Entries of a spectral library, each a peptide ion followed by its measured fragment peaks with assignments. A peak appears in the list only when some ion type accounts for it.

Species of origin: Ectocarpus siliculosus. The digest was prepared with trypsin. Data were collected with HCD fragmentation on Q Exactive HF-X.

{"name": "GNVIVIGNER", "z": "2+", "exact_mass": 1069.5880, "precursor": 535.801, "productMz": [86.097, 172.072, 175.119, 243.146, 271.140, 475.226, 588.310, 687.379, 800.461], "intensity": [48, 100, 62, 19, 78, 43, 61, 84, 49], "ann": ["Imm-L/I", "b2+", "y1+", "a3+", "b3+", "y4+", "y5+", "y6+", "y7+"]}
How sure: very high, 99%

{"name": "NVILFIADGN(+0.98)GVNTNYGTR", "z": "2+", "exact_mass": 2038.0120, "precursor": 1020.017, "productMz": [175.119, 186.124, 214.118, 227.176, 233.164, 261.160, 299.207, 327.202, 333.188, 374.244, 440.286, 496.251, 559.362, 570.329, 587.355, 610.297, 700.442, 711.342, 825.384, 924.455, 981.474, 1096.501, 1153.524, 1268.548, 1321.572, 1322.569, 1339.588, 1452.672, 1599.740, 1712.822], "intensity": [8, 40, 83, 10, 8, 13, 7, 100, 12, 13, 50, 8, 9, 12, 34, 7, 8, 7, 23, 8, 63, 19, 64, 47, 6, 8, 87, 42, 35, 20], "ann": ["y1+", "a2+", "b2+", "internal IL", "internal LF-CO", "internal LF", "a3+", "b3+", "y3+", "internal ILF", "b4+", "y4+", "a5+", "b5-NH3+", "b5+", "y5+", "b6+", "y6+", "y7+", "y8+", "y9+", "y10+", "y11+", "y12+", "y13-H2O+", "y13-NH3+", "y13+", "y14+", "y15+", "y16+"]}
How sure: very high, 99%

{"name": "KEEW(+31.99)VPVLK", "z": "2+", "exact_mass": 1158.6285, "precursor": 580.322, "productMz": [84.081, 86.097, 101.108, 102.055, 129.103, 130.087, 147.113, 197.129, 240.135, 242.188, 260.197, 310.215, 387.189, 456.319, 555.387, 571.314, 571.810, 605.256, 687.297, 704.323, 900.445, 902.500, 1013.522, 1031.539], "intensity": [61, 45, 7, 6, 100, 27, 60, 10, 14, 5, 29, 6, 6, 43, 17, 10, 22, 10, 5, 26, 13, 11, 11, 12], "ann": ["Imm-K-NH3", "Imm-L/I", "a1+", "Imm-E", "y1-H2O+", "y1-NH3+", "y1+", "internal VP", "b2-H2O+", "y2-H2O+", "y2+", "internal PVL", "b3+", "y4+", "y5+", "p-H2O++", "p-NH3++", "b4+", "b5-NH3+", "b5+", "b7+", "y7+", "b8+", "y8+"]}
How sure: high, 90%